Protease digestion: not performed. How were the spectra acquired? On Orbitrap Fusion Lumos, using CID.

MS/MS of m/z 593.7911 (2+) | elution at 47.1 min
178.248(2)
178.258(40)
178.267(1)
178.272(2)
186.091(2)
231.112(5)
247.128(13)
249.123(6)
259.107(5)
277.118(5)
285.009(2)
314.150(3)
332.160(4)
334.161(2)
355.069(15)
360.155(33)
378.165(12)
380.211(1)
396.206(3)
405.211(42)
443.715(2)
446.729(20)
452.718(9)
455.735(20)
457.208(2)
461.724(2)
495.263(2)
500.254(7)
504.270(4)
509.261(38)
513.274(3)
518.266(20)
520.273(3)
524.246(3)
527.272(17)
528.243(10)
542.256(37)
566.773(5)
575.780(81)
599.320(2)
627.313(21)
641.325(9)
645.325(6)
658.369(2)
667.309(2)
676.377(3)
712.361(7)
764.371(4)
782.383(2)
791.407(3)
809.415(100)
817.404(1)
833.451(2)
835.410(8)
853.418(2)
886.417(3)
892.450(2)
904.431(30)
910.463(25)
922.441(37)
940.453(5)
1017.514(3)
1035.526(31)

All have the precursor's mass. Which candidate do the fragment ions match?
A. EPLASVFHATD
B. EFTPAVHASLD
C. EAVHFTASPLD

(B)
b and y ion matches: 1 for A, 16 for B and 3 for C.

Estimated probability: 99%
Matched peaks: y2 at 247.13 | a2 at 249.12 | b2-H2O at 259.11 | b2 at 277.12 | y3 at 334.16 | b3-H2O at 360.16 | b3 at 378.17 | y8-H2O 2+ at 396.21 | y8 2+ at 405.21 | y9-H2O 2+ at 446.73 | y9 2+ at 455.74 | b4-H2O at 457.21 | b9-H2O 2+ at 461.72 | b10-H2O 2+ at 518.27 | y5-H2O at 524.25 | b10 2+ at 527.27 | b5-H2O at 528.24 | y5 at 542.26 | b6-H2O at 627.31 | y6 at 641.33 | b6 at 645.33 | y7 at 712.36 | b7-H2O at 764.37 | b7 at 782.38 | y8-H2O at 791.41 | y8 at 809.42 | b8-H2O at 835.41 | b8 at 853.42 | y9-H2O at 892.45 | y9 at 910.46 | b9-H2O at 922.44 | b9 at 940.45 | b10-H2O at 1035.53